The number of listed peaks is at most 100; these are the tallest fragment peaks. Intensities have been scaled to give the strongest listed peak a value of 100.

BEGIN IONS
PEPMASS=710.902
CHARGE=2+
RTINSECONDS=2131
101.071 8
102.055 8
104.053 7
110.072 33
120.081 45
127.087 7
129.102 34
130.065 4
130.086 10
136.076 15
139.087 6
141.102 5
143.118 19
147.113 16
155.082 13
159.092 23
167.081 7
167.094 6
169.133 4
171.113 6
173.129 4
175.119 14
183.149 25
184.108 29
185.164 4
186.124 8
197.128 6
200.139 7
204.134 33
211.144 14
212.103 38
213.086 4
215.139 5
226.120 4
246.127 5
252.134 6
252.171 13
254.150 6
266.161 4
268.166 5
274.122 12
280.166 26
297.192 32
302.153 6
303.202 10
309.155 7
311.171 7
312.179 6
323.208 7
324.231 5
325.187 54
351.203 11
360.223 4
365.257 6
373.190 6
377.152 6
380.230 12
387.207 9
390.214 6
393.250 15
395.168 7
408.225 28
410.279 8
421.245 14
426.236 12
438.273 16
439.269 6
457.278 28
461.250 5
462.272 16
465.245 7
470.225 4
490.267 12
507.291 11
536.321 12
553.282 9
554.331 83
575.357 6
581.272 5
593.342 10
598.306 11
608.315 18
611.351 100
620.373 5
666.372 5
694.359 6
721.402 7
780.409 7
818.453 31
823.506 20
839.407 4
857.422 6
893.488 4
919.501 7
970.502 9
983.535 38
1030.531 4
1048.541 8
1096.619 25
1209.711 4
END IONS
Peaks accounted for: 611.35 [y7], 554.33 [y6], 325.19 [b3], 983.54 [y10], 212.10 [b2], 129.10 [y1-H2O], 204.13 [y2], 297.19 [a3], 184.11 [a2], 408.23 [internal-PPGVG], 457.28 [y5], 183.15 [internal-PI-CO], 1096.62 [y11], 823.51 [y9], 147.11 [y1], 438.27 [b4], 211.14 [internal-PI], 155.08 [internal-GP], 274.12 [internal-LC(+57.02)], 351.20 [internal-VGPP], 598.31 [b5], 130.09 [y1-NH3], 303.20 [y3], 387.21 [internal-ILC(+57.02)], 410.28 [a4], 186.12 [y2-H2O], 309.16 [internal-GPPG], 127.09 [internal-GP-CO], 311.17 [internal-PGVG], 373.19 [internal-C(+57.02)LV], 252.13 [internal-GPP], 254.15 [internal-VGP], 246.13 [internal-LC(+57.02)-CO], 324.23 [internal-PIL], 1209.71 [y12], 360.22 [y4]
Likeliest peptide: (+57.02)-GPILC(+57.02)LVGPPGVGK
Posterior probability: 0.65

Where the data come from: Biological source: Methylomonas sp. The sample: strain: DH-1; material: cells; medium: nitrate mineral salts medium with 20% methane. Digestion protease: trypsin. Spectra were acquired by HCD fragmentation; the instrument was Q Exactive Plus.